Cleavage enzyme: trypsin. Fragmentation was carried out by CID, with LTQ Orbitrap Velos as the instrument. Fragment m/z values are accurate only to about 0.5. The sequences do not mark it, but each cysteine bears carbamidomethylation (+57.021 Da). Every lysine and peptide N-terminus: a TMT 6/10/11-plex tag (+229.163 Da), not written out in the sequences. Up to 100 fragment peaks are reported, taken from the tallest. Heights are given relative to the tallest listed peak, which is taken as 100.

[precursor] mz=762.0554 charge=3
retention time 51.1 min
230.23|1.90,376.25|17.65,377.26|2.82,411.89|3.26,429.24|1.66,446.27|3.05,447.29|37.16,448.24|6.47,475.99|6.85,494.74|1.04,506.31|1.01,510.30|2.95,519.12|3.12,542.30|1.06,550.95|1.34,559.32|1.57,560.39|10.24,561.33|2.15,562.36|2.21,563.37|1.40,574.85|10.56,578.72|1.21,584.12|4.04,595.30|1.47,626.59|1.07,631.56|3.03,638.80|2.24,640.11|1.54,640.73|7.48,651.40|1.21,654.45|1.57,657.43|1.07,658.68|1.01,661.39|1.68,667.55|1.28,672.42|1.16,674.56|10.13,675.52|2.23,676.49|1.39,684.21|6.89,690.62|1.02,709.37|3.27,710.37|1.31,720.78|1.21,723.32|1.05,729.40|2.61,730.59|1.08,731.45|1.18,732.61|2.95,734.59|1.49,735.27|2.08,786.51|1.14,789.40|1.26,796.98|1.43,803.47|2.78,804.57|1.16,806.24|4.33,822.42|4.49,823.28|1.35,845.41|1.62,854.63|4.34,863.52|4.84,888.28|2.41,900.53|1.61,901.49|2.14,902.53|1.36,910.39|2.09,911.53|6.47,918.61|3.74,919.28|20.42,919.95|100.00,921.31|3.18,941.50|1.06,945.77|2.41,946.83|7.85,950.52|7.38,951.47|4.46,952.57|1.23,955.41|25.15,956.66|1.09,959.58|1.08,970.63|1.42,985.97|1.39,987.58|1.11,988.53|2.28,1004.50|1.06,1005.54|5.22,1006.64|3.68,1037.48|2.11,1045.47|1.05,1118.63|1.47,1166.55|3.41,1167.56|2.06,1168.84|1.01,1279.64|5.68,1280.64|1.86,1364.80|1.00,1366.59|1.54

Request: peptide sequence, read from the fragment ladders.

Since the precursor at m/z 762.0554 has charge 3+, its neutral mass is 2283.144 Da.

Starting from water plus a proton (19.018), the y series reads from the C-terminus:
y1 376.25: +357.23 = K(+229.16)
y2 447.29: +71.04 = A
y3 560.39: +113.10 = L/I
y4 674.56: +114.17 = N
y5 803.47: +128.91 = E
y6 918.61: +115.14 = D
y7 1005.54: +86.93 = S
The last y ion falls 1278.61 short of MH+, which corresponds to a stretch that the mass alone does not identify

Beginning at a proton (1.007), read the b ions from the N-terminus:
b ion 709.37: +708.36 = a stretch that the mass alone does not identify
b ion 822.42: +113.05 = L/I
b ion 950.52: +128.10 = Q
b ion 1037.48: +86.96 = S
b ion 1166.55: +129.07 = E
b ion 1279.64: +113.09 = L/I

Together the steps give <708.36>LQSELSDENLAK, with each open stretch written as its mass. I and L are not distinguished.

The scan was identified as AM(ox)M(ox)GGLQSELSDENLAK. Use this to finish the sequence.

708.36 = (tmt)-AM(ox)M(ox)GG (calculated 708.314)
The whole peptide comes to 2283.149 Da, against 2283.144 measured.

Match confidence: 99%
Ion assignments: y1 (376.25) | y1 13C (377.26) | y2 (447.29) | b8-18^2 (510.30) | y3 (560.39) | y3 13C (561.33) | b9-18^2 (574.85) | y4 (674.56) | y4 13C (675.52) | b5 (709.37) | b5 13C (710.37) | y5 (803.47) | y5 13C (804.57) | b6 (822.42) | b6 13C (823.28) | y6-17 (901.49) | y6-17 13C (902.53) | y6 (918.61) | y15^2 or b15^2 (919.28) | b7 (950.52) | b7 13C (951.47) | b16^2 (955.41) | y7-17 (988.53) | y7 (1005.54) | y7 13C (1006.64) | b8 (1037.48) | b9 (1166.55) | b9 13C (1167.56) | b10 (1279.64) | b10 13C (1280.64)